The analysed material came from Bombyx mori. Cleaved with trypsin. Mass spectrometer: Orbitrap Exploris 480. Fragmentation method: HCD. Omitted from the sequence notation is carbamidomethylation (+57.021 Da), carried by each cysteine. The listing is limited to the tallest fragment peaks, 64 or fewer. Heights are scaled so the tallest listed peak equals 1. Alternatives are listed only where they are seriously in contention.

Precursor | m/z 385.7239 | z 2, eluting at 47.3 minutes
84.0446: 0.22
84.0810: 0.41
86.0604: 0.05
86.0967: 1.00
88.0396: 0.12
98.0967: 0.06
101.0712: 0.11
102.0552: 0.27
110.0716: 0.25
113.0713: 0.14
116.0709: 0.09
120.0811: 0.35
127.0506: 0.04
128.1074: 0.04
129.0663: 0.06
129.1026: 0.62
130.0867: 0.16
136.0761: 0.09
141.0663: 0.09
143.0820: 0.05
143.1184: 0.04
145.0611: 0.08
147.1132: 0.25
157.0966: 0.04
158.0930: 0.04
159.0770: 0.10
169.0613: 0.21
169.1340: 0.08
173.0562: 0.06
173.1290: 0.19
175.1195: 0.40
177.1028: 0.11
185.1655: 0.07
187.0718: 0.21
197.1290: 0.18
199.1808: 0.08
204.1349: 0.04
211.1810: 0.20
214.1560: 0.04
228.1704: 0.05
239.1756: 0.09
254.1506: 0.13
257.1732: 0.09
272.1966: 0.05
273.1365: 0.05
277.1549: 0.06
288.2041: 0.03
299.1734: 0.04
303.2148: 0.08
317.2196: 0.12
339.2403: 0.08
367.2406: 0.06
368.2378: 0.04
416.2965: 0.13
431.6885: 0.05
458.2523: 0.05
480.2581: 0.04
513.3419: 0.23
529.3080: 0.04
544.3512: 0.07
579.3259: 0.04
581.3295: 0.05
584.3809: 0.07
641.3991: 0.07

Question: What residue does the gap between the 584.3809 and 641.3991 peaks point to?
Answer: The spacing of 57.0182 matches glycine (G), whose residue mass is 57.0215.

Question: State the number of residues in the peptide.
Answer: Peptide length = 8 residues.

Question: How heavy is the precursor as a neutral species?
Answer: 769.433 Da, the result of (m/z minus 1.00728) times 2.

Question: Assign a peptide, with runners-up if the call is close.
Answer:
- [Acetyl]-SGAPVGIK	0.85
- another sequence or form	0.15

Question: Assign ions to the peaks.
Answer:
imm K-NH3	84.0810
imm L/I	86.0967
a(1)	102.0552
y(1)-H2O	129.1026
y(1)-NH3	130.0867
y(1)	147.1132
a(2)	159.0770
b(2)-H2O	169.0613
b(2)	187.0718
int PVG	254.1506
y(5)++	257.1732
y(3)	317.2196
y(5)	513.3419
y(6)	584.3809
y(7)	641.3991

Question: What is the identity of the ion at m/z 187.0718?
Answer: That peak, m/z 187.0718, is b(2): the first 2 residues (SG), charge 1+.

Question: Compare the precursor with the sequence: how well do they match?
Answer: Calculated m/z: 385.7240; error: -0.2 ppm.